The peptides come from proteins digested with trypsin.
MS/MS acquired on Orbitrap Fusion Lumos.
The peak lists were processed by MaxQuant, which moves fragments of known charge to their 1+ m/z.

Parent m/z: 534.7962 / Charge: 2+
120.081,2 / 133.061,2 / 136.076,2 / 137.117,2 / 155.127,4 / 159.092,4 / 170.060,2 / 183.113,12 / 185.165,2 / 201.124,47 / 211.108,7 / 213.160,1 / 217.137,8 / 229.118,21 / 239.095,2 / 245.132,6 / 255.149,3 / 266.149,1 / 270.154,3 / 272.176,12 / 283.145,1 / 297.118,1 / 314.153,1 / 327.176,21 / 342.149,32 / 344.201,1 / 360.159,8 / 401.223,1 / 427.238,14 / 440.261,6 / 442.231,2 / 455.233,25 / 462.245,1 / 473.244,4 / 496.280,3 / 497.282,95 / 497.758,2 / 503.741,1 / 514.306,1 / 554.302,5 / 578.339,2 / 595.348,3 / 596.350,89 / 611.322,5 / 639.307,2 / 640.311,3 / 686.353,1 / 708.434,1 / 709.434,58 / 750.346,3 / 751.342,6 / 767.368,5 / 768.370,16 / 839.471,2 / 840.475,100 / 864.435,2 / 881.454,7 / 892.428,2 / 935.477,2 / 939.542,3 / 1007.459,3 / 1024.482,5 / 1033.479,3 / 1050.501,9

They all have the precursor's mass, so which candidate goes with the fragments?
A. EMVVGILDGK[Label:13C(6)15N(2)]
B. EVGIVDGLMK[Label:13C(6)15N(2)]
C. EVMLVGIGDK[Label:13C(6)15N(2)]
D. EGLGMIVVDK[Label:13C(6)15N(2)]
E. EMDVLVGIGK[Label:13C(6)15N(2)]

C, sequence EVMLVGIGDK[Label:13C(6)15N(2)]. The matched b and y ions number 6 for A, 4 for B, 12 for C, 3 for D and 2 for E.

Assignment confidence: very high
Annotation: 137.117: y1-H2O; 155.127: y1; 185.165: int(LV-CO); 201.124: a2; 211.108: b2-H2O; 213.160: int(LV); 217.137: int(ML-CO); 229.118: b2; 245.132: int(ML); 270.154: y2; 327.176: y3; 342.149: b3-H2O; 344.201: int(VML); 360.159: b3; 401.223: int(MLVG); 440.261: y4; 455.233: b4-H2O; 473.244: b4; 497.282: y5; 554.302: b5-H2O; 578.339: y6-H2O; 596.350: y6; 611.322: b6-H2O; 709.434: y7; 840.475: y8; 939.542: y9